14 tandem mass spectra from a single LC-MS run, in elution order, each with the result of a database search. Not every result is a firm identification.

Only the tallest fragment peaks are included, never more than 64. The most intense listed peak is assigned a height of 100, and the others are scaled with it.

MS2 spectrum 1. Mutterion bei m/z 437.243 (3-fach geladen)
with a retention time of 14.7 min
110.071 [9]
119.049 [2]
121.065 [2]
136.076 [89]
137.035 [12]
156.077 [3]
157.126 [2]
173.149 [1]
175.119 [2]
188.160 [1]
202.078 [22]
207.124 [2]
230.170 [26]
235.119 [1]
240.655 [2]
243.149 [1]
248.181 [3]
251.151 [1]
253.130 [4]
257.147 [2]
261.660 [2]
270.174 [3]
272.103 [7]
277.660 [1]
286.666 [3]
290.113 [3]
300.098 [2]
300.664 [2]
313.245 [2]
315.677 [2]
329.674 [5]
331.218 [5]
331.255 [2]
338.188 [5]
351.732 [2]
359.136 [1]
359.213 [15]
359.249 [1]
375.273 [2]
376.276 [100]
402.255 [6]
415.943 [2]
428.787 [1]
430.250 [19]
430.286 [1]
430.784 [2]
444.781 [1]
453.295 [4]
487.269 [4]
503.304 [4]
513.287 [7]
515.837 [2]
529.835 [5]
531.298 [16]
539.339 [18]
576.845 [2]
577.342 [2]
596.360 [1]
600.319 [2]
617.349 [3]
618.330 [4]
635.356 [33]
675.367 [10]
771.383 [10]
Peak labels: 376.276: y1, 539.339: y2, 270.174: y2^2, 596.360: y3, 359.213: b1, 430.250: b2, 531.298: b3, 600.319: b4, 771.383: b6, 359.249: y1-NH3, 261.660: y2-NH3^2, 513.287: b3-H2O, 331.218: a1, 402.255: a2, 503.304: a3, 136.076: immonium Y, 230.170: intact tag
Peptide call: [TMT6plex]-EATS[Dehydrated]NGYK[TMT6plex]
ID confidence: 55%
Other contenders: [TMT6plex]-EAT[Dehydrated]SNGYK[TMT6plex] [10%]; something unlisted [35%]
Observed mass: 1308.707 Da

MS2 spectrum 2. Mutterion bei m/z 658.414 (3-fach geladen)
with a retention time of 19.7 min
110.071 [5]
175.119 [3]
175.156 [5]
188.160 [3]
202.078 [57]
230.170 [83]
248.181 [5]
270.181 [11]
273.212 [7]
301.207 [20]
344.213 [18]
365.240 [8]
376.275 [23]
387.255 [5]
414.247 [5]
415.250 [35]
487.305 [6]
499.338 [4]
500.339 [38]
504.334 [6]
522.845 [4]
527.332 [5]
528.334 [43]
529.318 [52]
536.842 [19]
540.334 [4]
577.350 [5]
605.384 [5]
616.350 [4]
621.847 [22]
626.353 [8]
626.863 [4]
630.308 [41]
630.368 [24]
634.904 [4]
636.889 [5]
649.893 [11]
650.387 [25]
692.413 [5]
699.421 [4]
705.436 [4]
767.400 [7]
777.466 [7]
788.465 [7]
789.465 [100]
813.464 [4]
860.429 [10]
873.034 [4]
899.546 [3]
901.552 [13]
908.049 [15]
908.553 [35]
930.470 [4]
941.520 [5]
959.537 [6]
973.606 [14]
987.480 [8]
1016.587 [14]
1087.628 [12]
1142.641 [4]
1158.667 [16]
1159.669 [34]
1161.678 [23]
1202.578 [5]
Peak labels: 376.275: y1, 705.436: y4, 901.552: y6, 487.305: b2, 616.350: b3, 536.842: b5^2, 634.904: b7^2, 699.421: b8^2, 344.213: y4-H2O^2, 528.334: b5-NH3^2, 230.170: intact tag
Peptide call: [TMT6plex]-KEEVK[TMT6plex]PVETVK[TMT6plex]
ID confidence: 30%
Other contenders: K[TMT6plex]EEVK[TMT6plex]PVETVK[TMT6plex] [25%]; something unlisted [45%]
Observed mass: 1972.220 Da

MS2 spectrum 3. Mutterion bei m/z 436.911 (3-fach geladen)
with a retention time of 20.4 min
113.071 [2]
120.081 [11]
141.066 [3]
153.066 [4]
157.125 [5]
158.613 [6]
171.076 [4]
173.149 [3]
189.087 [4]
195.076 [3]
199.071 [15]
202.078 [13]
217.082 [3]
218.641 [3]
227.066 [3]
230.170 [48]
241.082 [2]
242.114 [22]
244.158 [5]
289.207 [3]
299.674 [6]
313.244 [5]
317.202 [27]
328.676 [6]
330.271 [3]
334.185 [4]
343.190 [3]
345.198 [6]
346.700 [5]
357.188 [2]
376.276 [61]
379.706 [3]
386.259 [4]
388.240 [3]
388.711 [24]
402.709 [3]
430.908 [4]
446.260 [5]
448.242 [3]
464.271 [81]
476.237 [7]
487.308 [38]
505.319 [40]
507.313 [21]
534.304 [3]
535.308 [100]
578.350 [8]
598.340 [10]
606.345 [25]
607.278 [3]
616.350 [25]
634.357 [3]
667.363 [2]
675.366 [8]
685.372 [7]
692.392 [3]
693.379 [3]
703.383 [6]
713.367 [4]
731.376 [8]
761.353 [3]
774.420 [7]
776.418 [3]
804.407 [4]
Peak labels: 376.276: y1, 505.319: y2, 616.350: y3, 703.383: y4, 774.420: y5, 317.202: b1, 464.271: b2, 535.308: b3, 606.345: b4, 693.379: b5, 804.407: b6, 487.308: y2-H2O, 244.158: y2-H2O^2, 598.340: y3-H2O, 299.674: y3-H2O^2, 685.372: y4-H2O, 343.190: y4-H2O^2, 446.260: b2-H2O, 675.366: b5-H2O, 289.207: a1, 507.313: a3, 578.350: a4, 776.418: a6, 430.908: precursor-H2O^3, 171.076: int. SE[Dehydrated]-CO, 199.071: int. SE[Dehydrated], 241.082: int. E[Dehydrated]E, 120.081: immonium F, 230.170: intact tag
Peptide call: [TMT6plex]-SFAASE[Dehydrated]EK[TMT6plex]
ID confidence: 80%
Other contenders: [TMT6plex]-SFAAS[Dehydrated]EEK[TMT6plex] [5%]; something unlisted [15%]
Observed mass: 1307.711 Da

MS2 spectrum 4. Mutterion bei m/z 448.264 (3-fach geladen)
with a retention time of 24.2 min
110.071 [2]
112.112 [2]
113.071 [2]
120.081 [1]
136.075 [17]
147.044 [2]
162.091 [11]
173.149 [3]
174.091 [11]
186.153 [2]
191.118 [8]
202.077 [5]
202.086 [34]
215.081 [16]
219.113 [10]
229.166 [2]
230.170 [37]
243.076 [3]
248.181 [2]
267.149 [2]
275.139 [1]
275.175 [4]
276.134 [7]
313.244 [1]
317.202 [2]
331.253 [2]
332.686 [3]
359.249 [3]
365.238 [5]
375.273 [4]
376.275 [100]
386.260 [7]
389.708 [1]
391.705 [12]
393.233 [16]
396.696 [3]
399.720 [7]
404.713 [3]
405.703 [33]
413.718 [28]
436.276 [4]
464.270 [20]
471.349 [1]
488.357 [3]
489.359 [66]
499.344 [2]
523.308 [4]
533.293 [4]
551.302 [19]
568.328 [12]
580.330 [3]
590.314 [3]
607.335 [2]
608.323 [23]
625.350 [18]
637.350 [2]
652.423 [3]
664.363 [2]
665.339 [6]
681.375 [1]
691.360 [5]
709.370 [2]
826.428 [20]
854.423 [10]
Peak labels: 376.275: y1, 489.359: y2, 652.423: y3, 393.233: b1, 464.270: b2, 551.302: b3, 608.323: b4, 691.360: b5, 854.423: b6, 359.249: y1-NH3, 471.349: y2-H2O, 533.293: b3-H2O, 590.314: b4-H2O, 365.238: a1, 436.276: a2, 523.308: a3, 580.330: a4, 826.428: a6, 136.075: immonium Y, 230.170: intact tag
Peptide call: [TMT6plex]-YASGT[Dehydrated]YIK[TMT6plex]
ID confidence: 85%
Other contenders: something unlisted [15%]
Elemental formula: C58[13C]8H101N11[15N]2O16; Observed mass: 1341.770 Da

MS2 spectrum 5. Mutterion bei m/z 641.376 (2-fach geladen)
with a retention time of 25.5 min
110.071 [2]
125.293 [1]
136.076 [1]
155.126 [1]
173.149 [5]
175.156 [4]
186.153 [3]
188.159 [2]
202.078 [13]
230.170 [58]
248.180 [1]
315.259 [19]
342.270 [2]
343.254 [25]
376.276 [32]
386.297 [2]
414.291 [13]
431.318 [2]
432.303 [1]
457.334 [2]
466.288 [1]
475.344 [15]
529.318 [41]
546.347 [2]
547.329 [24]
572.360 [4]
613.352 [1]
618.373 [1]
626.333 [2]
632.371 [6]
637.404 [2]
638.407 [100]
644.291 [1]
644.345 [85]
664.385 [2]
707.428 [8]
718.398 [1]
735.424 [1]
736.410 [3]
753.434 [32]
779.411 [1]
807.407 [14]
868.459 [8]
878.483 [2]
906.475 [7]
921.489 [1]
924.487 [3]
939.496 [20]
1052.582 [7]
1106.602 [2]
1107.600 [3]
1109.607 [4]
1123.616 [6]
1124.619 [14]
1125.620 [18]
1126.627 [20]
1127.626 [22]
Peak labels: 376.276: y1, 475.344: y2, 638.407: y3, 753.434: y4, 868.459: y5, 939.496: y6, 343.254: b1, 414.291: b2, 529.318: b3, 644.345: b4, 807.407: b5, 906.475: b6, 457.334: y2-H2O, 735.424: y4-H2O, 736.410: y4-NH3, 921.489: y6-H2O, 626.333: b4-H2O, 315.259: a1, 386.297: a2, 779.411: a5, 878.483: a6, 632.371: precursor-H2O^2, 136.076: immonium Y, 230.170: intact tag
Peptide call: [TMT6plex]-IADN[Deamidated]YVK[TMT6plex]
ID confidence: 99%
Elemental formula: C53[13C]8H98N10[15N]2O17; Observed mass: 1280.737 Da

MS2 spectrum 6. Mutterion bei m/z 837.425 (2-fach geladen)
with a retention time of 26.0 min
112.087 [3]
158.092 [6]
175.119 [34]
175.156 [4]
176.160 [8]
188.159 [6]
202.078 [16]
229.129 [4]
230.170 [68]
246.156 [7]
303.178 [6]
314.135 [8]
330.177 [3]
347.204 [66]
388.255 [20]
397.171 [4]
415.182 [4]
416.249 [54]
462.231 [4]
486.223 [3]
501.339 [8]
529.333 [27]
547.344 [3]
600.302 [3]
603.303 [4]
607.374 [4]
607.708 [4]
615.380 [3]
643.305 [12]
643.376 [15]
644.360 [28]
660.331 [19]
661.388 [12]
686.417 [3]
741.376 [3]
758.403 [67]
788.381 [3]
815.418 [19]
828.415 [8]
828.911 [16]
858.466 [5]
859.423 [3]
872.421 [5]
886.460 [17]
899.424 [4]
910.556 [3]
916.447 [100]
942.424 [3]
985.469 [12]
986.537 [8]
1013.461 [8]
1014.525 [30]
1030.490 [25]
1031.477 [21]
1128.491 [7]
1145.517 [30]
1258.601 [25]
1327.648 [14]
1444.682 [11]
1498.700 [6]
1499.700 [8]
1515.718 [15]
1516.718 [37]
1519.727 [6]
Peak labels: 175.119: y1, 246.156: y2, 347.204: y3, 462.231: y4, 660.331: y6, 859.423: y8, 916.447: y9, 1031.477: y10, 1145.517: y11, 1258.601: y12, 416.249: b1, 529.333: b2, 643.376: b3, 758.403: b4, 815.418: b5, 886.460: b6, 1014.525: b7, 1327.648: b10, 158.092: y1-NH3, 229.129: y2-NH3, 330.177: y3-NH3, 643.305: y6-NH3, 899.424: y9-NH3, 1013.461: y10-H2O, 1128.491: y11-NH3, 741.376: b4-NH3, 388.255: a1, 501.339: a2, 615.380: a3, 858.466: a6, 828.415: precursor-H2O^2, 828.911: precursor-NH3^2, 314.135: int. PTD, 415.182: int. PTDT, 112.087: immonium R-NH3, 230.170: intact tag
Peptide call: [TMT6plex]-WLNN[Deamidated]GAQPTDTAR
ID confidence: 95%
Elemental formula: C69[13C]4H113N20[15N]O24; Observed mass: 1672.835 Da

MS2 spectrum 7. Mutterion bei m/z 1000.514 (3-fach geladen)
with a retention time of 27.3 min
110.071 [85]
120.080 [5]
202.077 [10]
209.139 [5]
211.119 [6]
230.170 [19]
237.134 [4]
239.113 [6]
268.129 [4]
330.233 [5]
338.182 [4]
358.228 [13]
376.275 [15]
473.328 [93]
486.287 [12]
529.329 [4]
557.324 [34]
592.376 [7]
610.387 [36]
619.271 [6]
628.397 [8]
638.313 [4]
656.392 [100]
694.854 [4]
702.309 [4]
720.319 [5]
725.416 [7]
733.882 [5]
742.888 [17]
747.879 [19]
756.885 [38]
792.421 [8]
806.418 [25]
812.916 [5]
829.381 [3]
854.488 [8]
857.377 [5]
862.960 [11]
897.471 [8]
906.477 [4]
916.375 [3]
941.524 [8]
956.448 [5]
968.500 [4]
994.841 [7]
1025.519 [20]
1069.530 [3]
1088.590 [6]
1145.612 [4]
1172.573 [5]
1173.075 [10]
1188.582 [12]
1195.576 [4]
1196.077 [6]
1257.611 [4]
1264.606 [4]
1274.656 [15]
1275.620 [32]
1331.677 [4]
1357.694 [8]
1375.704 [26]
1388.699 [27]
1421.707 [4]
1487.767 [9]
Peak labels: nothing assigned
Peptide call: not identified
Observed mass: 2998.520 Da

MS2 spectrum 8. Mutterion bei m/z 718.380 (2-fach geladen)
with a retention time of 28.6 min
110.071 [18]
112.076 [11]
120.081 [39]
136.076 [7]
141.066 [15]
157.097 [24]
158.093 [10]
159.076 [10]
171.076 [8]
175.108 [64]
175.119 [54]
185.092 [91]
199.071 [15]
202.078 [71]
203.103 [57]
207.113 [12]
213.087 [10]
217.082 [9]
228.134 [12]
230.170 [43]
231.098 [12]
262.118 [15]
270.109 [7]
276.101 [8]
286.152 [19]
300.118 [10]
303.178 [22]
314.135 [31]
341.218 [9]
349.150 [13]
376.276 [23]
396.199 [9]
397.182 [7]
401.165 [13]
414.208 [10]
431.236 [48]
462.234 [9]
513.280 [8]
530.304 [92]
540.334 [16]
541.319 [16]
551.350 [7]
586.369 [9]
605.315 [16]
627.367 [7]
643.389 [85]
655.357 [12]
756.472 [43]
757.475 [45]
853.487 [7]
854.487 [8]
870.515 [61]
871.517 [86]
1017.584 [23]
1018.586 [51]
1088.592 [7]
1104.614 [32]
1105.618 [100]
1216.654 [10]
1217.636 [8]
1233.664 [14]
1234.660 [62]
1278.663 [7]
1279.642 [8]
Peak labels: 175.119: y1, 303.178: y2, 431.236: y3, 530.304: y4, 643.389: y5, 756.472: y6, 870.515: y7, 1017.584: y8, 1104.614: y9, 1233.664: y10, 203.103: b2, 158.093: y1-NH3, 286.152: y2-NH3, 414.208: y3-NH3, 513.280: y4-NH3, 853.487: y7-NH3, 185.092: b2-H2O, 314.135: b3-H2O, 401.165: b4-H2O, 175.108: a2, 199.071: int. ES-H2O, 213.087: int. TE-H2O, 217.082: int. ES, 228.134: int. NL, 231.098: int. TE, 262.118: int. FN, 341.218: int. NLI, 349.150: int. SFN, 462.234: int. SFNL, 120.081: immonium F, 854.487: y7-NH3 isotope
Peptide call: TTESFNLIVQQR
ID confidence: 99%
Elemental formula: C62H102N18O21; Observed mass: 1434.745 Da

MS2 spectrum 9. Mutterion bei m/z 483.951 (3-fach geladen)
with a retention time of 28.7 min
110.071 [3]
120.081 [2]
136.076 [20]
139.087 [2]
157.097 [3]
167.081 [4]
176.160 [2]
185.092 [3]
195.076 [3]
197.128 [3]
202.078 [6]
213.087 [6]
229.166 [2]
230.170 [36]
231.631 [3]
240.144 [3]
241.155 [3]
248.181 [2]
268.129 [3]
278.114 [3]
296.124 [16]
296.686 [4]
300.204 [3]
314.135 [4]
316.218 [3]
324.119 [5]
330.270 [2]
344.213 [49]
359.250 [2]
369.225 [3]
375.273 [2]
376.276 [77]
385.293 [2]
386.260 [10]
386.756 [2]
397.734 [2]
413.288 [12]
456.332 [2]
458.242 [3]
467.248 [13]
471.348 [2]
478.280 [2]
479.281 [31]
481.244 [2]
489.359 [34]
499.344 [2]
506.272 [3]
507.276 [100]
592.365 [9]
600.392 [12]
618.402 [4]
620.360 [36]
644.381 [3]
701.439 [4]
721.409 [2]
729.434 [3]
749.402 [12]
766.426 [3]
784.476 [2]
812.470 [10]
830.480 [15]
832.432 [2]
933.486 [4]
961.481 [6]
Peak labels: 376.276: y1, 489.359: y2, 618.402: y3, 701.439: y4, 830.480: y5, 344.213: b1, 507.276: b2, 620.360: b3, 749.402: b4, 832.432: b5, 961.481: b6, 359.250: y1-NH3, 471.348: y2-H2O, 600.392: y3-H2O, 812.470: y5-H2O, 316.218: a1, 479.281: a2, 592.365: a3, 721.409: a4, 933.486: a6, 185.092: int. ET[Dehydrated]-CO, 195.076: int. ET[Dehydrated]-H2O, 213.087: int. ET[Dehydrated], 136.076: immonium Y, 230.170: intact tag
Peptide call: [TMT6plex]-NYIET[Dehydrated]EIK[TMT6plex]
ID confidence: 85%
Other contenders: something unlisted [15%]
Elemental formula: C61[13C]8H110N12[15N]2O19; Observed mass: 1448.831 Da

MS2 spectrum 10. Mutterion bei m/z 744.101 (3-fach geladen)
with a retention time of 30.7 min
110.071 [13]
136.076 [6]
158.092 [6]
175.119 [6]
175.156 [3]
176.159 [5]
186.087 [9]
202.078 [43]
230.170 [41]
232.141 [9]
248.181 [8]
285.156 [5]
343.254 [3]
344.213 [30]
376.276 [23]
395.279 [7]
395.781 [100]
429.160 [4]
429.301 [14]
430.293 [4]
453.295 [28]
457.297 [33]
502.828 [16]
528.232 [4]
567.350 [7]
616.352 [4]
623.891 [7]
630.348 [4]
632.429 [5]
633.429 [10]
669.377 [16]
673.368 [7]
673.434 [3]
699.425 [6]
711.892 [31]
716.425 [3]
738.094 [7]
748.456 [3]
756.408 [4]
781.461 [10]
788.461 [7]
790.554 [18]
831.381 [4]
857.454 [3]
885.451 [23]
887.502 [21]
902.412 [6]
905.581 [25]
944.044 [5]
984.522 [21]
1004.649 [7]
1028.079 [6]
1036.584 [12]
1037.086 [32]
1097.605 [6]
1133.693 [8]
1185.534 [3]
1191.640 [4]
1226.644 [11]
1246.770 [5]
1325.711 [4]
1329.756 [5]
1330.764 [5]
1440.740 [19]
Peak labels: 376.276: y1, 790.554: y3, 395.781: y3^2, 905.581: y4, 453.295: y4^2, 1004.649: y5, 502.828: y5^2, 1133.693: y6, 567.350: y6^2, 1246.770: y7, 623.891: y7^2, 781.461: y10^2, 887.502: y12^2, 944.044: y13^2, 344.213: b1, 457.297: b2, 669.377: b4, 756.408: b5, 885.451: b6, 984.522: b7, 1097.605: b8, 1226.644: b9, 1325.711: b10, 1440.740: b11, 429.301: a2, 857.454: a6, 738.094: precursor-H2O^3, 429.160: int. PDSE, 528.232: int. PDSEV, 230.170: intact tag
Peptide call: [TMT6plex]-NLPDSEVIEVN[Deamidated]GK[TMT6plex]K[TMT6plex]
ID confidence: 99%
Elemental formula: C90[13C]12H171N20[15N]3O31; Observed mass: 2229.281 Da

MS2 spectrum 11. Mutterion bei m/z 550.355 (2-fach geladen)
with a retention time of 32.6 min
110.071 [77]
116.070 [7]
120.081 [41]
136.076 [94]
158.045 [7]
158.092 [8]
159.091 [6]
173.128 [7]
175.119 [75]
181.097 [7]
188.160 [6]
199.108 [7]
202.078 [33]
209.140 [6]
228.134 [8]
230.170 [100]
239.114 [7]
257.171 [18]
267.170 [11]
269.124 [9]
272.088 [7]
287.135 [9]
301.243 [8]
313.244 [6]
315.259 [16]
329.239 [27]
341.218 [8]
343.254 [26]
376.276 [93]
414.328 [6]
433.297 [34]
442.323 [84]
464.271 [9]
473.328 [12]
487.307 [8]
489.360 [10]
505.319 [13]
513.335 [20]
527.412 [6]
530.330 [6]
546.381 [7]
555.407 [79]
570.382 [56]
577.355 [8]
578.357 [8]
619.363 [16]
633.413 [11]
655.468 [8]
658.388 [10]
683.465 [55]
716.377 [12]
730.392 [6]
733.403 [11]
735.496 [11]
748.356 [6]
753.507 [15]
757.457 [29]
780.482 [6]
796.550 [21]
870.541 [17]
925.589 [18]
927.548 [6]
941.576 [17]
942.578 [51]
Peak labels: 175.119: y1, 530.330: y4, 658.388: y5, 757.457: y6, 343.254: b1, 442.323: b2, 570.382: b3, 683.465: b4, 796.550: b5, 925.589: b6, 158.092: y1-NH3, 287.135: y2-NH3, 315.259: a1, 414.328: a2, 655.468: a4, 341.218: int. VQI, 230.170: intact tag
Peptide call: [TMT6plex]-LVQIIER
ID confidence: 99%
Elemental formula: C47[13C]4H91N12[15N]O13; Observed mass: 1098.695 Da

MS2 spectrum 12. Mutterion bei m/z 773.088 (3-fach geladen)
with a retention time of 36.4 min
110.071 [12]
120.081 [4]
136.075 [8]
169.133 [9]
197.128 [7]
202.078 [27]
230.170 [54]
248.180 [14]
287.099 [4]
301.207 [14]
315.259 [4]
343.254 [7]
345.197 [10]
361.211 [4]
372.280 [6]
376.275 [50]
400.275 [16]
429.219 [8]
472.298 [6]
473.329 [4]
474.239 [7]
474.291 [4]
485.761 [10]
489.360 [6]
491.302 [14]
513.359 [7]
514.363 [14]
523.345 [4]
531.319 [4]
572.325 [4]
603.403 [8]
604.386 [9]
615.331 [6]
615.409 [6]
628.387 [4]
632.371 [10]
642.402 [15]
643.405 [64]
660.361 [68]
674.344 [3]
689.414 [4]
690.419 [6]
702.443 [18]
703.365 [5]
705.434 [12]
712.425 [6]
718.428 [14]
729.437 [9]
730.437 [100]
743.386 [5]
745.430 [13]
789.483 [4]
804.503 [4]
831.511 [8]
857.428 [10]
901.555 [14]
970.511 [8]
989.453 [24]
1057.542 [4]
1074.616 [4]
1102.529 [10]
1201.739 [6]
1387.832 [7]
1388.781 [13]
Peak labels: 376.275: y1, 491.302: y2, 604.386: y3, 705.434: y4, 804.503: y5, 901.555: y6, 572.325: b3, 703.365: b4, 989.453: b8, 1102.529: b9, 230.170: intact tag
Peptide call: [TMT6plex]-VNEMGGGDIIAEPVTIDK[TMT6plex] as its M+1 isotope
ID confidence: 99%
Elemental formula: C95[13C]8H172N22[15N]2O33S; Observed mass: 2316.242 Da (M+1 peak)

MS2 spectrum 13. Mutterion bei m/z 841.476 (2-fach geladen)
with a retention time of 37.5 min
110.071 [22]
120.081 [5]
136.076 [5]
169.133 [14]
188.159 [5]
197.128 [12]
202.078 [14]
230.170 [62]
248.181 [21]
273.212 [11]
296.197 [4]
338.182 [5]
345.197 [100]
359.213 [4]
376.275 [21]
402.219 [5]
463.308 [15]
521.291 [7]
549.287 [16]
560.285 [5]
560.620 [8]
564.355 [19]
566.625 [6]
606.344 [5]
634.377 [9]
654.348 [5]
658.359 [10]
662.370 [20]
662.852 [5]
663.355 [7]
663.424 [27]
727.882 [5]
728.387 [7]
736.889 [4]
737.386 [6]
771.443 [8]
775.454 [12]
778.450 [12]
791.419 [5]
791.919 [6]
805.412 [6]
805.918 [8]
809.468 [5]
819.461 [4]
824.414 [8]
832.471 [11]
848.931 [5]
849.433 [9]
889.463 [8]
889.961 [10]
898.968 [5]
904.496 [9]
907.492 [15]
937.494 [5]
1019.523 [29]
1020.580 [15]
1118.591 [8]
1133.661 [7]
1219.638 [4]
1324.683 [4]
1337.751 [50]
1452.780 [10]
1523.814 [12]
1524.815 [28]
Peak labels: 376.275: y1, 463.308: y2, 564.355: y3, 663.424: y4, 778.450: y5, 907.492: y6, 1020.580: y7, 1133.661: y8, 1337.751: y10, 345.197: b1, 402.219: b2, 549.287: b3, 662.370: b4, 775.454: b5, 904.496: b6, 1019.523: b7, 1118.591: b8, 1219.638: b9, 521.291: a3, 634.377: a4, 832.471: precursor-H2O^2, 120.081: immonium F, 230.170: intact tag
Peptide call: [TMT6plex]-N[Deamidated]GFIIEDVTSK[TMT6plex]
ID confidence: 99%
Elemental formula: C70[13C]8H126N14[15N]2O24; Observed mass: 1680.937 Da

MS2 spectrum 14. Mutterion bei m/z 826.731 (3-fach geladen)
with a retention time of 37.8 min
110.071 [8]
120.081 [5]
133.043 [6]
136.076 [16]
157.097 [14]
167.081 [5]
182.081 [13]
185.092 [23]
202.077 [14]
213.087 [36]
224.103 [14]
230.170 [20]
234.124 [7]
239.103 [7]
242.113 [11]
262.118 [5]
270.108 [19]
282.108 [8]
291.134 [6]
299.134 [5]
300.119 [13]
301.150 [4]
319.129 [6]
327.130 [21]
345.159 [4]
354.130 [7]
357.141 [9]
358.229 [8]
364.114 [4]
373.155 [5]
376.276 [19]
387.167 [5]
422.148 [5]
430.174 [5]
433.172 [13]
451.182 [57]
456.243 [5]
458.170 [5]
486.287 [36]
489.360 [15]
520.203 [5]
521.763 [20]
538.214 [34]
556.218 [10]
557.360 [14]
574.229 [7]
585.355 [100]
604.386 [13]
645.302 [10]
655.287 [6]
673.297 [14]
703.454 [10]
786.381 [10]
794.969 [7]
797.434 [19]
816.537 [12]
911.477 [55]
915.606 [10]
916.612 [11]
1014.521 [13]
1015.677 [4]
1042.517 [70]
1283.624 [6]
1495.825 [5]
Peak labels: 182.081: y1, 239.103: y2, 354.130: y3, 451.182: y4, 538.214: y5, 358.229: b1, 486.287: b2, 585.355: b3, 797.434: b5, 911.477: b6, 1042.517: b7, 1283.624: b10, 433.172: y4-H2O, 520.203: y5-H2O, 557.360: a3, 1014.521: a7, 157.097: int. GV, 167.081: int. PS-H2O, 185.092: int. PS, 213.087: int. PD, 224.103: int. PSG-H2O, 242.113: int. PSG, 270.108: int. PDG, 282.108: int. SPD-H2O, 300.119: int. SPD, 301.150: int. GSGV, 327.130: int. PDN, 357.141: int. SPDG, 373.155: int. MPSG, 430.174: int. NMPS, 458.170: int. PDNM, 136.076: immonium Y, 230.170: intact tag
Peptide call: [TMT6plex]-QQVPDNMPSGMGSGVIISPDGY
ID confidence: 99%
Elemental formula: C103[13C]4H169N26[15N]O36S2; Observed mass: 2477.171 Da

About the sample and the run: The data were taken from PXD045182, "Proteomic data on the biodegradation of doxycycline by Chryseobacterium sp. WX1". The origin of the sample is Chryseobacterium sp. P567. A doxycycline-degrading bacterium, Chryseobacterium sp. WX1, was studied to understand the molecular basis of doxycycline degradation. Cells were grown in triplicate in degradation medium with or without doxycycline (50 mg/L) for 24 h, and proteomes were compared by TMT-labelled quantitative proteomics, with the pooled TMT sample fractionated into 14 runs. Sample details: strain: WX1; material: cells; time: 24 h; medium: doxycycline degradation medium. Protease used: trypsin. The peptide ions were fragmented by HCD; the mass spectrometer was Orbitrap Exploris 480.